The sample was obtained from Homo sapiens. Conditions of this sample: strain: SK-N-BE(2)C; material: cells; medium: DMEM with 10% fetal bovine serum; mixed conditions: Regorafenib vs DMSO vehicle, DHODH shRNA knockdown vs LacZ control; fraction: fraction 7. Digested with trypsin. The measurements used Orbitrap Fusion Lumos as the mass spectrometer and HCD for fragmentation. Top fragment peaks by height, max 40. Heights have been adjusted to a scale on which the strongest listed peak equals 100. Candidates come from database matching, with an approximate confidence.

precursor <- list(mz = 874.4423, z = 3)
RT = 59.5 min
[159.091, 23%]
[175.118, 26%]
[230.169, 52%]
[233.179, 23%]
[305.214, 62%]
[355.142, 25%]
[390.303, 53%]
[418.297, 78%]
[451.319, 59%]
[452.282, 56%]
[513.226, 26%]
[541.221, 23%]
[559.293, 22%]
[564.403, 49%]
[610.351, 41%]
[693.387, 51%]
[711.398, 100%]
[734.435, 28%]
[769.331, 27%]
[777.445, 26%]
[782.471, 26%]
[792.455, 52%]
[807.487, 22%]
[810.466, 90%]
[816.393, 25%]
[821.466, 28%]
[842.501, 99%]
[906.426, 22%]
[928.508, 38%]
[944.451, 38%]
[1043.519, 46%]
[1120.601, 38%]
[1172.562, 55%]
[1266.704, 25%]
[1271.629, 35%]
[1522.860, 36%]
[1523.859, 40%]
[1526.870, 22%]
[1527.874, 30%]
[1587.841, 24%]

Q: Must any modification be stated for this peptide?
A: Reportable modification: yes; a TMTpro tag on the N-terminus and carbamidomethylation on C8.

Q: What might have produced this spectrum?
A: [+304.2071]-FSATVPPC[+57.0215]WVEVQQEQQQR (firm)

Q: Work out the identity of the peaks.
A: 175.118 y1, 559.293 y4, 816.393 y6, 944.451 y7, 1043.519 y8, 1172.562 y9, 1271.629 y10, 906.426 y14++, 452.282 b1, 610.351 b3, 711.398 b4, 810.466 b5, 693.387 b4-H2O, 792.455 b5-H2O, 782.471 a5, 355.142 PPC[+57.0215] internal, 541.221 PPC[+57.0215]W internal, 769.331 PPC[+57.0215]WVE internal, 159.091 imm W, 305.214 whole tag

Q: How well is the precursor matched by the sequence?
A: With a calculated m/z of 874.4416, the error comes to +0.8 ppm.

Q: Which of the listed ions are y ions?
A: y1, y4, y6, y7, y8, y9, y10 and y14.